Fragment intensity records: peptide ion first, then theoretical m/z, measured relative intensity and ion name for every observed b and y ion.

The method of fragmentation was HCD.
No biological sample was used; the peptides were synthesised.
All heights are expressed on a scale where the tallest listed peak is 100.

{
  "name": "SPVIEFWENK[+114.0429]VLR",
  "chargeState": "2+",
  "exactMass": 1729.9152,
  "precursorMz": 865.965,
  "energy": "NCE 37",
  "mz": [1334.685, 284.160, 1205.643, 1058.574, 1447.769, 185.092, 872.495, 743.452, 175.119, 1546.838, 288.203, 397.245, 526.287, 387.271, 629.409],
  "intensity": [100, 79, 79, 68, 55, 53, 42, 33, 23, 13, 12, 12, 10, 7, 6],
  "ion": ["y9", "b3", "y8", "y7", "y10", "b2", "y6", "y5", "y1", "y11", "y2", "b4", "b5", "y3", "y4"]
}

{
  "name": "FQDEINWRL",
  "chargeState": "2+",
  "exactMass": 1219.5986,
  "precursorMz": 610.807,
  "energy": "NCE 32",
  "mz": [945.479, 588.325, 830.452, 276.134, 701.409, 1073.537, 391.161, 474.282, 288.203, 520.204, 132.102],
  "intensity": [100, 27, 23, 20, 17, 9, 8, 8, 6, 6, 3],
  "ion": ["y7", "y4", "y6", "b2", "y5", "y8", "b3", "y3", "y2", "b4", "y1"]
}

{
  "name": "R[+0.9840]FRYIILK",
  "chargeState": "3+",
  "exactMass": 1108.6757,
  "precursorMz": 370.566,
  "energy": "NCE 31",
  "mz": [147.113, 260.197, 373.281, 476.803, 624.325, 486.365, 187.144, 737.409, 649.428, 312.666, 461.262, 850.493],
  "intensity": [100, 70, 34, 29, 6, 5, 3, 3, 2, 1, 1, 1],
  "ion": ["y1", "y2", "y3", "y7^2", "b4", "y4", "y3^2", "b5", "y5", "b4^2", "b3", "b6"]
}

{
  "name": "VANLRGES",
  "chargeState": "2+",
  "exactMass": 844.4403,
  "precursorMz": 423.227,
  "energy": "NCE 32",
  "mz": [675.342, 746.379, 171.113, 561.299, 448.215, 106.050, 740.405, 285.156],
  "intensity": [100, 93, 19, 17, 6, 5, 3, 2],
  "ion": ["y6", "y7", "b2", "y5", "y4", "y1", "b7", "b3"]
}

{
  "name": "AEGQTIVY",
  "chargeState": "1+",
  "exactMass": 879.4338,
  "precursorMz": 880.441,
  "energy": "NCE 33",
  "mz": [201.087, 487.215, 386.167, 600.299, 258.108, 281.150, 699.367, 182.081],
  "intensity": [100, 74, 55, 36, 34, 30, 8, 4],
  "ion": ["b2", "b5", "b4", "b6", "b3", "y2", "b7", "y1"]
}

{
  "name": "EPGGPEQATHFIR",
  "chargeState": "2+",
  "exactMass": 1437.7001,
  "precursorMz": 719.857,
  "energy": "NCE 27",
  "mz": [606.810, 655.336, 549.788, 872.474, 744.415, 175.119, 435.271, 673.378, 572.330, 578.299, 1098.569, 1212.612, 227.103, 288.203, 1001.516, 341.146],
  "intensity": [100, 87, 83, 61, 56, 48, 48, 47, 41, 34, 33, 32, 30, 23, 19, 18],
  "ion": ["y11^2", "y12^2", "y9^2", "y7", "y6", "y1", "y3", "y5", "y4", "y10^2", "y9", "y11", "b2", "y2", "y8", "b4"]
}

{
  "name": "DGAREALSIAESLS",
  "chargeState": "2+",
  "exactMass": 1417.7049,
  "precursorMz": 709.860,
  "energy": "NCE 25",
  "mz": [557.280, 492.759, 913.474, 600.796, 1200.585, 1113.553, 984.511, 713.358, 219.134, 800.390, 457.241, 306.166, 506.246, 657.338, 435.209, 600.274],
  "intensity": [100, 93, 86, 70, 55, 52, 48, 39, 25, 25, 23, 16, 16, 11, 9, 9],
  "ion": ["b11^2", "b10^2", "b9", "b12^2", "b12", "b11", "b10", "b7", "y2", "b8", "b9^2", "y3", "y5", "b13^2", "y4", "b6"]
}

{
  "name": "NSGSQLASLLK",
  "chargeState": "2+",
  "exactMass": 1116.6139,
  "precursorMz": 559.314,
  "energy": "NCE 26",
  "mz": [916.546, 202.082, 531.350, 644.434, 772.493, 859.525, 460.313, 147.113, 502.293, 260.197, 1003.578, 259.104, 346.136, 373.281, 430.266, 474.194, 587.278, 386.750, 658.315, 745.348, 858.432, 971.516, 458.777],
  "intensity": [100, 62, 43, 35, 29, 28, 25, 19, 18, 13, 12, 10, 9, 6, 5, 3, 3, 2, 2, 2, 2, 2, 1],
  "ion": ["y9", "b2", "y5", "y6", "y7", "y8", "y4", "y1", "y10^2", "y2", "y10", "b3", "b4", "y3", "y8^2", "b5", "b6", "y7^2", "b7", "b8", "b9", "b10", "y9^2"]
}

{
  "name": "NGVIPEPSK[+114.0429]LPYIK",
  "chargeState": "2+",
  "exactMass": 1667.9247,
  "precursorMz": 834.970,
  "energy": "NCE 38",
  "mz": [271.140, 172.072, 520.313, 1059.620, 1285.715, 530.313, 633.397, 260.197, 147.113, 643.361, 1188.662, 1398.799, 384.224, 875.535, 962.567, 423.260],
  "intensity": [100, 36, 34, 32, 28, 13, 9, 6, 5, 5, 4, 4, 3, 3, 3, 2],
  "ion": ["b3", "b2", "y4", "y8", "y10", "y8^2", "y5", "y2", "y1", "y10^2", "y9", "y11", "b4", "y6", "y7", "y3"]
}

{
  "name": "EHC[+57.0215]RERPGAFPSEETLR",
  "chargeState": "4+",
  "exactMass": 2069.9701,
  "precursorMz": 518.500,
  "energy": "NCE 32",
  "mz": [620.786, 518.293, 547.251, 647.336, 734.368, 389.251, 175.119, 712.828, 777.349, 416.214, 288.203, 831.421, 602.304, 414.193, 434.696, 841.871, 195.129, 511.733],
  "intensity": [100, 89, 34, 25, 25, 23, 16, 15, 11, 10, 8, 4, 3, 2, 2, 2, 1, 1],
  "ion": ["b10^2", "y4", "b9^2", "y5", "y6", "y3", "y1", "b12^2", "b13^2", "y7^2", "y2", "y7", "y11^2", "b10^3", "b6^2", "b14^2", "y3^2", "b8^2"]
}

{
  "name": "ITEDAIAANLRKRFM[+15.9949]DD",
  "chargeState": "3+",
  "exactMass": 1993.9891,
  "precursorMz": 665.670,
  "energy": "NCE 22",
  "mz": [890.936, 941.460, 215.139, 826.415, 676.841, 733.383, 768.901, 641.322, 459.209, 530.246, 643.330, 134.045],
  "intensity": [100, 51, 37, 32, 22, 22, 17, 7, 5, 5, 5, 2],
  "ion": ["y15^2", "y16^2", "b2", "y14^2", "y11^2", "y12^2", "y13^2", "y10^2", "b4", "b5", "b6", "y1"]
}

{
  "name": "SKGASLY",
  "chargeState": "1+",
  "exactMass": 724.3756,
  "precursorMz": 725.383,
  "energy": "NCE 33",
  "mz": [544.309, 344.193, 216.134, 431.225, 295.165, 273.156, 638.351, 182.081, 510.256, 382.197, 453.234],
  "intensity": [100, 91, 86, 56, 38, 28, 22, 16, 12, 8, 5],
  "ion": ["b6", "b4", "b2", "b5", "y2", "b3", "y6", "y1", "y5", "y3", "y4"]
}